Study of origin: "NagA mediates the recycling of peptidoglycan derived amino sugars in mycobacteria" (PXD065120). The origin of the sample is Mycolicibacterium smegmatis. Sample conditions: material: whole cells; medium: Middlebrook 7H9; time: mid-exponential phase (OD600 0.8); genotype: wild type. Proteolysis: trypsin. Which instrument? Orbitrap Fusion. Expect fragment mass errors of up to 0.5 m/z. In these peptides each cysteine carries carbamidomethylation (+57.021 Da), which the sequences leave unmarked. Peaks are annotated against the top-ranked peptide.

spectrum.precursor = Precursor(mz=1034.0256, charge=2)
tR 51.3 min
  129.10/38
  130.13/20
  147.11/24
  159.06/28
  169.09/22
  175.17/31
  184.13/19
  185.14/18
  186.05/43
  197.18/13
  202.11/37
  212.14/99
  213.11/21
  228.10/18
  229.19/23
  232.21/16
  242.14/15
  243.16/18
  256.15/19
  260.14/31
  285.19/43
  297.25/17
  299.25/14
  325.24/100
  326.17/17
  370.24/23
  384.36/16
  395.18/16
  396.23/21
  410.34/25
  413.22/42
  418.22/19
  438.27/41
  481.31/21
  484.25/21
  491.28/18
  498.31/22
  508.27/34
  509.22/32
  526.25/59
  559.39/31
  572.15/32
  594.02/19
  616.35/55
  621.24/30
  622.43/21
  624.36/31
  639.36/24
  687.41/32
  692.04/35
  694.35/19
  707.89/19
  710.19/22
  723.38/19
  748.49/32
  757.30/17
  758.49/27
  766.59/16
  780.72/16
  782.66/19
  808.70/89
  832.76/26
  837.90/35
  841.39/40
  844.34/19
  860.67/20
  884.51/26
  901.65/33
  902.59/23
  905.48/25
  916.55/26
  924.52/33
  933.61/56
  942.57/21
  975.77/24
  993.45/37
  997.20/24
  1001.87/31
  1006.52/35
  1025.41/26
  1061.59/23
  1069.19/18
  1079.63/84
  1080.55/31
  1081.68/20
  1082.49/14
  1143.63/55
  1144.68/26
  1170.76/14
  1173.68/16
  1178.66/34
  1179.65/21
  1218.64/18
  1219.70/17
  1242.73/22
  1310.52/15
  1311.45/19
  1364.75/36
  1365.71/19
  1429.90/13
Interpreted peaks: 129.10: y1-H2O | 147.11: y1 | 159.06: W immonium | 184.13: b2-H2O | 202.11: b2 | 242.14: y2-H2O | 243.16: y2-NH3 | 260.14: y2 | 299.25: b3 | 370.24: y3-H2O | 395.18: b4-H2O | 396.23: b4-NH3 | 413.22: b4 | 484.25: y5-H2O | 498.31: a5 | 508.27: b5-H2O | 526.25: b5 | 559.39: y6 | 616.35: y7 | 639.36: b6 | 687.41: y8 | 758.49: y9 | 905.48: y10 | 924.52: b8 | 933.61: y18^2 | 1006.52: y11 | 1061.59: b9 | 1143.63: y12 | 1144.68: y12 13C | 1242.73: y13
Candidate: SNPNLLWVHTM[Oxidation]AAGGGGQIK
How sure: 99%
PTMs: oxidation on M11; Calculated monoisotopic mass: 2066.0367 Da; Precursor error: -0.0 ppm; Share of listed intensity explained: 32%; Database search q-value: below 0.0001; From protein: D-isomer specific 2-hydroxyacid dehydrogenase, NAD-binding (MSMEG_3422, A0QXT8); Location: 83-102; Neutral mass: 2066.037 Da